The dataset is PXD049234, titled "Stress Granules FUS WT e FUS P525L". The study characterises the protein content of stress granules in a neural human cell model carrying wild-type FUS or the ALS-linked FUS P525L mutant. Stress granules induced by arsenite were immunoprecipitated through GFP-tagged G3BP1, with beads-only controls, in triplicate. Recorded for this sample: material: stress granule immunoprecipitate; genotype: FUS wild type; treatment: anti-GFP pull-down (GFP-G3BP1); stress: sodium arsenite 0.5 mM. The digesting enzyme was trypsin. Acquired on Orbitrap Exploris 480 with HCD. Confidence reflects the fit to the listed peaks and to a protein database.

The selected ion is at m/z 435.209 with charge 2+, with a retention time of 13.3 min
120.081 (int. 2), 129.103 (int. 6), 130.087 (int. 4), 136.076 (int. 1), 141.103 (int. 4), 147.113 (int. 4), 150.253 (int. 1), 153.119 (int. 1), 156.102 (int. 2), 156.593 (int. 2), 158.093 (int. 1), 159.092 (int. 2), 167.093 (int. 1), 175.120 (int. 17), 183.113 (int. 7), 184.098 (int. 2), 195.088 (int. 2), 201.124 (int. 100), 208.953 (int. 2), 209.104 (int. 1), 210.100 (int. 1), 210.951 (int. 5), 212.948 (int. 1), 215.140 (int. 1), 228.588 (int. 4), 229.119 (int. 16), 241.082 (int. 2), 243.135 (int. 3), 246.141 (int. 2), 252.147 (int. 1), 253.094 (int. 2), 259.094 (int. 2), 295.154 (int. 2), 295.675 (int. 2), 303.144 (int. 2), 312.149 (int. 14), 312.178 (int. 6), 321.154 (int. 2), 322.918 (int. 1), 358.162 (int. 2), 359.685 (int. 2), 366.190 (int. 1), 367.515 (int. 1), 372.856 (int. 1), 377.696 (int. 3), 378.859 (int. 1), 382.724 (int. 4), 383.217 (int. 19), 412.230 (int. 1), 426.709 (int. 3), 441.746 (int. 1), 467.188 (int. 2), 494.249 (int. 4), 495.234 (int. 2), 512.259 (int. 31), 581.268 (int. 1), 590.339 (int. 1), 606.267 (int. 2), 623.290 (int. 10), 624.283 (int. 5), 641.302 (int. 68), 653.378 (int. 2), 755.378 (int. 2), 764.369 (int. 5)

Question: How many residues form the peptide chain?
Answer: The peptide is 7 residues long.

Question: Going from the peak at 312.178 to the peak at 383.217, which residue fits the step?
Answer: A residue mass of 71.037, that of alanine (A), matches the observed gap of 71.039.

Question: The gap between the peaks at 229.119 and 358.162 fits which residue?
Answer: The separation is 129.043, consistent with glutamate (E) at residue mass 129.043.

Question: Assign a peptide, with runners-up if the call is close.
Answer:
  DLEEAHR (very strong)

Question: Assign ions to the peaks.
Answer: y1 175.120; y2 312.178; y3 383.217; y4 512.259; y5 641.302; y5^2+ 321.154; y6^2+ 377.696; b2 229.119; b3 358.162; y1-NH3 158.093; y2-NH3 295.154; y3-NH3 366.190; y4-H2O 494.249; y4-NH3 495.234; y5-H2O 623.290; y5-H2O^2+ 312.149; a2 201.124; int AH 209.104; int LE-CO 215.140; int EE-H2O 241.082; int LE 243.135; int EE 259.094; int EEAH 467.188

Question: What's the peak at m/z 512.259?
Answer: The ion y4 accounts for m/z 512.259: the last 4 residues (EAHR), charge 1+.